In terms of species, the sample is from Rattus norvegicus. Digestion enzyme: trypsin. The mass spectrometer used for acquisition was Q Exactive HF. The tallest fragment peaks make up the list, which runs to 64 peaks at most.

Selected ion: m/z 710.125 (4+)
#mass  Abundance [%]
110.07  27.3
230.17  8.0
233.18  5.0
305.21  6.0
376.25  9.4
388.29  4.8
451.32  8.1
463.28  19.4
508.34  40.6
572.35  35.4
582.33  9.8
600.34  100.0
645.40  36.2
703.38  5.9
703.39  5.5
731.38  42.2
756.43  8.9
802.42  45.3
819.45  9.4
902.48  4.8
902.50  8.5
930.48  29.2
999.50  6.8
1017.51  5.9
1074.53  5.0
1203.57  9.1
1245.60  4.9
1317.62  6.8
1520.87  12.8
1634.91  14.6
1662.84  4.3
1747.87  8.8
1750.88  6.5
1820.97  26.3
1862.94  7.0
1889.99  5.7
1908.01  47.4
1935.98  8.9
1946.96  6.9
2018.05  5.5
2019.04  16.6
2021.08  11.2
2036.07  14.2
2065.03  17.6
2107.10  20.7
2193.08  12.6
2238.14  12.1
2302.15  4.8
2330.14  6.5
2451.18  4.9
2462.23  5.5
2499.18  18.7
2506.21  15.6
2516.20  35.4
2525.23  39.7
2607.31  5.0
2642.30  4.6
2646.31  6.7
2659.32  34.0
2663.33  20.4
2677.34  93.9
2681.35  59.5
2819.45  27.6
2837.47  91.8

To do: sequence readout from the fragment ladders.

With a charge of 4+, the precursor at m/z 710.125 amounts to 2836.471 Da as a neutral molecule.

In the y series, reading runs from the C-terminus and begins at water plus a proton (19.018):
y1 451.32: +432.30 = K(+304.21)
y2 508.34: +57.02 = G
y3 645.40: +137.06 = H
y5 902.50: +257.10 = a gap (could be A + W, or C(+57.02) + P, or E + Q, in either order)
y? 1520.87: +618.37 = a gap (could be K(+304.21) + W, in either order)
y? 1634.91: +114.04 = N
y? 1820.97: +186.06 = a gap (could be W, or A + D, or E + G, in either order)
y? 1908.01: +87.04 = S
y? 2036.07: +128.06 = Q
y? 2107.10: +71.03 = A
y? 2238.14: +131.04 = M
y? 2462.23: +224.09 = a gap (could be H + S, in either order)
Remaining mass between the last y ion and MH+: 375.25 = A with the terminal +304.21

The b series is read from the N-terminus and starts from a proton (1.007):
b1 376.25: +375.24 = A with the terminal +304.21
b2 463.28: +87.03 = S
b3 600.34: +137.06 = H
b4 731.38: +131.04 = M
b5 802.42: +71.04 = A
b6 930.48: +128.06 = Q
b7 1017.51: +87.03 = S
b8 1074.53: +57.02 = G
b9 1203.57: +129.04 = E
b10 1317.62: +114.05 = N
b? 1935.98: +618.36 = an unresolved gap
b? 2065.03: +129.05 = E
b? 2193.08: +128.05 = Q
b? 2330.14: +137.06 = H
The whole peptide (MH+ - H2O) lies 489.33 above the last b ion, matching a gap (could be G + K(+304.21), in either order)

Combined: [TMTpro]-ASHMAQSGEN(618.36 Da)EQHGK[TMTpro]. These steps give only the mass of each gap.

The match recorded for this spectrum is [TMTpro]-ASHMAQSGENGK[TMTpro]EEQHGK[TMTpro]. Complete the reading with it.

GK[TMTpro]E weighs 618.366, for the gap of 618.36.
The whole peptide comes to 2836.471 Da, against 2836.471 measured.

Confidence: 99%
Peak annotations:
imm H 110.07
cleaved tag 305.21
b1 376.25
y1 451.32
b2 463.28
y2 508.34
a3 572.35
b3-H2O 582.33
b3 600.34
y3 645.40
a4 703.39
b4 731.38
y4-NH3 756.43
b5 802.42
y11-NH3^2 902.48
y5 902.50
b6 930.48
b7-H2O 999.50
b7 1017.51
b8 1074.53
b9 1203.57
b10 1317.62
y8 1520.87
y9 1634.91
y11 1820.97
y12-H2O 1889.99
y12 1908.01
b13 1935.98
y13-H2O 2018.05
y13-NH3 2019.04
y13 2036.07
b14 2065.03
y14 2107.10
b15 2193.08
y15 2238.14
a16 2302.15
b16 2330.14
y17 2462.23
precursor 2837.47